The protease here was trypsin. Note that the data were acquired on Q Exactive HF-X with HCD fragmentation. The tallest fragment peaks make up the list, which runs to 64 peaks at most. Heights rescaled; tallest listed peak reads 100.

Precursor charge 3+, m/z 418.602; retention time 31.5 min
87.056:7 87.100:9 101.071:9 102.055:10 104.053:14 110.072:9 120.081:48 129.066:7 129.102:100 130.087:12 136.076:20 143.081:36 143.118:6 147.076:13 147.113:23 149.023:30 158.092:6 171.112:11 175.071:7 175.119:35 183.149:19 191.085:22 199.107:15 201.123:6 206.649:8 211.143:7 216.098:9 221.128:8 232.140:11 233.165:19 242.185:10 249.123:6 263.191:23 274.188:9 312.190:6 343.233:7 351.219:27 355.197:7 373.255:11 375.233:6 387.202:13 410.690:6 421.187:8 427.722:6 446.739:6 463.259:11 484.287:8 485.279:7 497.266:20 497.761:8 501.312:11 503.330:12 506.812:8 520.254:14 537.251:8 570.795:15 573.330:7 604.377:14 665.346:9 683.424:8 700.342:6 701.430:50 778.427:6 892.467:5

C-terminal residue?
Residue: lysine (K).

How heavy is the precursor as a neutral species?
The neutral mass is 1252.784 Da, from (m/z − 1.00728) × 3.

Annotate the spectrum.
mz,ion
147.113,y(1)
503.330,y(4)
604.377,y(5)
701.430,y(6)
351.219,y(6)^2
506.812,y(9)^2
242.185,b(2)
343.233,b(3)
129.102,y(1)-18
130.087,y(1)-17
683.424,y(6)-18

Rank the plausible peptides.
- IKTPIPTSLRK (secure, 99%)
Probable co-eluting peptide: LFTNLKDTSSK, charge 3, m/z 418.56; its peaks: y(5) 537.251, y(6) 665.346, y(7) 778.427, y(8) 892.467